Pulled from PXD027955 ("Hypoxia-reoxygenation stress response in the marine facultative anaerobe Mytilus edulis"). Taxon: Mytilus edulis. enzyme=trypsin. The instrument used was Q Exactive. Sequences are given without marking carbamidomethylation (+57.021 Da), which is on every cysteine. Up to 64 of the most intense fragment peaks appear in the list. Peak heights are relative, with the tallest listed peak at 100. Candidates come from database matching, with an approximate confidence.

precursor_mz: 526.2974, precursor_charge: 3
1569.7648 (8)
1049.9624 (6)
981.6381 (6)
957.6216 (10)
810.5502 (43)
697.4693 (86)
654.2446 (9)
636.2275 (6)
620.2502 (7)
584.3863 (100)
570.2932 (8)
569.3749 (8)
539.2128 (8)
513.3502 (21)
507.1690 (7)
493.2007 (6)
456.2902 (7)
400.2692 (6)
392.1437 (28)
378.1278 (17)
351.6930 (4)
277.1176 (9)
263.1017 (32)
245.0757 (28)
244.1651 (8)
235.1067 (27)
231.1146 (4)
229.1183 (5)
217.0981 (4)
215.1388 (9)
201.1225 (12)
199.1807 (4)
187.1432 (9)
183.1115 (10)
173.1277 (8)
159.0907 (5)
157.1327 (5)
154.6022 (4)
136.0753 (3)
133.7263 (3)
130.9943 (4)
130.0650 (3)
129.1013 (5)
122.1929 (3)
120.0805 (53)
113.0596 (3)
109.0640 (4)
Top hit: LDFDEFLIALRPK (99%)
Chemical formula: C75H117N17O20; Calculated monoisotopic mass: 1575.8661 Da; Error: +2.7 ppm; Intensity explained: 77%; Bond coverage: 8 of 12; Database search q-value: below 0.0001; Species: Mytilus edulis; Observed mass: 1575.870 Da; Stretches of unproven order: L1-D2, F3-E5, P12-K13
Peak annotations:
1569.7648 (8) <unknown>
1049.9624 (6) <unknown>
981.6381 (6) <unknown>
957.6216 (10) <y8>
810.5502 (43) <y7>
697.4693 (86) <y6>
654.2446 (9) <unknown>
636.2275 (6) <unknown>
620.2502 (7) <b5>
584.3863 (100) <y5>
570.2932 (8) <unknown>
569.3749 (8) <unknown>
539.2128 (8) <internal FDEF>
513.3502 (21) <y4>
507.1690 (7) <internal DFDE>
493.2007 (6) <unknown>
456.2902 (7) <unknown>
400.2692 (6) <y3>
392.1437 (28) <internal FDE>
378.1278 (17) <internal DFD>
351.6930 (4) <unknown>
277.1176 (9) <internal EF>
263.1017 (32) <internal DF>
245.0757 (28) <internal DE>
244.1651 (8) <y2>
235.1067 (27) <internal DF-CO>
231.1146 (4) <unknown>
229.1183 (5) <b2>
217.0981 (4) <unknown>
215.1388 (9) <unknown>
201.1225 (12) <a2>
199.1807 (4) <unknown>
187.1432 (9) <unknown>
183.1115 (10) <unknown>
173.1277 (8) <unknown>
159.0907 (5) <unknown>
157.1327 (5) <unknown>
154.6022 (4) <unknown>
136.0753 (3) <unknown>
133.7263 (3) <unknown>
130.9943 (4) <unknown>
130.0650 (3) <unknown>
129.1013 (5) <y1-H2O>
122.1929 (3) <unknown>
120.0805 (53) <immonium F>
113.0596 (3) <unknown>
109.0640 (4) <unknown>